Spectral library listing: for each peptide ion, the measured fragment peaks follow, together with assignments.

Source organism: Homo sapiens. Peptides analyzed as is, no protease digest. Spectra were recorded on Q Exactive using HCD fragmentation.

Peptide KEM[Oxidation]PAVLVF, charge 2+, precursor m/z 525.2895
73.066; 3.1 | 73.085; 5.4 | 74.705; 2.3 | 84.045; 4.1 immonium E-H2O
84.081; 4.9 immonium K-NH3 | 86.097; 84.0 immonium L/I | 87.270; 3.7 | 101.071; 2.8
102.055; 5.0 immonium E | 118.086; 10.0 | 120.081; 52.7 immonium F | 129.102; 4.3
131.070; 2.0 | 132.102; 4.8 | 136.075; 3.7 | 147.101; 4.7
149.081; 3.2 | 158.081; 3.5 | 159.065; 2.0 | 159.077; 2.4
166.086; 85.5 y1 | 176.092; 2.0 | 183.113; 3.1 | 185.165; 8.5 internal VL-CO
187.071; 2.4 | 201.087; 2.3 | 213.160; 10.0 internal VL | 229.118; 14.3
258.145; 2.5 b2 | 265.155; 27.3 y2 | 268.166; 4.6 internal PAV | 287.139; 7.8 b5++
303.155; 7.4 | 322.676; 3.0 | 336.674; 5.7 b6++ | 341.182; 2.5 b3-CH4SO
357.213; 1.9 | 381.249; 9.4 internal PAVL | 393.215; 4.9 b7++ | 405.180; 7.7 b3
415.200; 4.0 internal M[Oxidation]PAV | 480.321; 4.2 internal PAVLV | 504.249; 2.0 | 516.234; 2.4
528.285; 3.1 | 573.270; 7.2 b5 | 608.339; 4.2 b6-CH4SO | 617.333; 2.2
627.356; 1.9 | 638.389; 2.2 | 644.341; 2.2 a6 | 654.328; 2.0 b6-H2O
672.338; 64.6 b6 | 693.425; 2.2 | 721.422; 19.7 b7-CH4SO | 757.429; 7.6 a7
767.419; 3.7 b7-H2O | 768.407; 2.1 | 785.422; 100.0 b7 | 807.436; 2.0
820.493; 11.1 b8-CH4SO | 856.496; 3.3 a8 | 884.490; 23.1 b8 | 938.510; 4.2
Confidence: firm